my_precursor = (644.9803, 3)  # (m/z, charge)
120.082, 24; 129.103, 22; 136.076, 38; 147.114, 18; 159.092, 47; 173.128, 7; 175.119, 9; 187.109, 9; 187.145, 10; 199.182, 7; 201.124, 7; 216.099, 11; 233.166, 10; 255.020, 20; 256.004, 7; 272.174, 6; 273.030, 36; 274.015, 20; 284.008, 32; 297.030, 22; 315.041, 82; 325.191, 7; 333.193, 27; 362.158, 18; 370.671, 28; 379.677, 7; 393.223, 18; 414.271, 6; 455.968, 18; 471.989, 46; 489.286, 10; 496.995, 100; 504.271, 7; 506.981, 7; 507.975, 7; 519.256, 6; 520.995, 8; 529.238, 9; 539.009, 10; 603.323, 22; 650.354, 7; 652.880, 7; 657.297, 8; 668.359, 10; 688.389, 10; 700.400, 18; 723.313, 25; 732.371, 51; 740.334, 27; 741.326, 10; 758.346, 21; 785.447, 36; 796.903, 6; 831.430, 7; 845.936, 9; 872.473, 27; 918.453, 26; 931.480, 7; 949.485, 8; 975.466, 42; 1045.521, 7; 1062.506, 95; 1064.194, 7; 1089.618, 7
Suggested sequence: VSNNNQTISGWENGVWK, confident
Modified residues: none
Precursor error: +3.4 ppm
Source protein: Peptide-N(4)-(N-acetyl-beta-glucosaminyl)asparagine amidase (NGLY1, Q96IV0)
Protein positions: 507-523
Order not shown by the fragments: V1-S2, G14-V15
Ion assignments:
y1	147.114
y2	333.193
y4	489.286
y5	603.323
y6	732.371
y7	918.453
y8	975.466
y9	1062.506
b2	187.109
b5	529.238
b6	657.297
b7	758.346
y1-H2O	129.103
b7-H2O	740.334
b7-NH3	741.326
immonium W	159.092

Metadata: In terms of species, the sample is from Homo sapiens. The peptides result from digestion with trypsin. Which fragmentation method? HCD.